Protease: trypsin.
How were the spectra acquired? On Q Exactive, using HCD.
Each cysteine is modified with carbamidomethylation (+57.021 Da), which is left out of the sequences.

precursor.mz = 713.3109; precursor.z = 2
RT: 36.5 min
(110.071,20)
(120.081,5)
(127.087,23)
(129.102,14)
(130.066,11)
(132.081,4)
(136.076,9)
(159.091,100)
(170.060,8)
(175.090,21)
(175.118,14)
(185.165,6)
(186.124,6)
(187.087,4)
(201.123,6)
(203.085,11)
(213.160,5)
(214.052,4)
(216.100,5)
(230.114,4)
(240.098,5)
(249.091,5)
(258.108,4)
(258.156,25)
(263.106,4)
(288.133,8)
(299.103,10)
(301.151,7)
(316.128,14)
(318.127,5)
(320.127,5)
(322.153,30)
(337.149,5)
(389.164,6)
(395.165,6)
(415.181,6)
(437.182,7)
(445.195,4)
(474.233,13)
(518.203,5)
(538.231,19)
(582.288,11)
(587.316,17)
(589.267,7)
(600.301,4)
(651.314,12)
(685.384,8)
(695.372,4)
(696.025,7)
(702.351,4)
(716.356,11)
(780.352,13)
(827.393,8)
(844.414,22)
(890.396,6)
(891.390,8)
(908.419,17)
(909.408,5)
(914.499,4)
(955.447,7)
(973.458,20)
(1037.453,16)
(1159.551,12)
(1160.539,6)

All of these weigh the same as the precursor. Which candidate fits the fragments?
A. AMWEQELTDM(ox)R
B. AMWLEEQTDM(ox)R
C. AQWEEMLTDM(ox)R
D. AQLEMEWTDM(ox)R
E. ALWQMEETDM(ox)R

A, i.e. AMWEQELTDM(ox)R.

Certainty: 99%
Identified fragments: 159.091 immonium W, 175.090 a2, 175.118 y1, 203.085 b2, 230.114 internal EQ-CO, 240.098 internal EQ-H2O, 258.108 internal EQ, 258.156 y2-CH4SO, 288.133 internal WE-CO, 316.128 internal WE, 318.127 internal MW, 322.153 y2, 389.164 b3, 437.182 y3, 474.233 y4-CH4SO, 518.203 b4, 538.231 y4, 587.316 y5-CH4SO, 651.314 y5, 716.356 y6-CH4SO, 780.352 y6, 844.414 y7-CH4SO, 890.396 y7-H2O, 891.390 y7-NH3, 908.419 y7, 973.458 y8-CH4SO, 1037.453 y8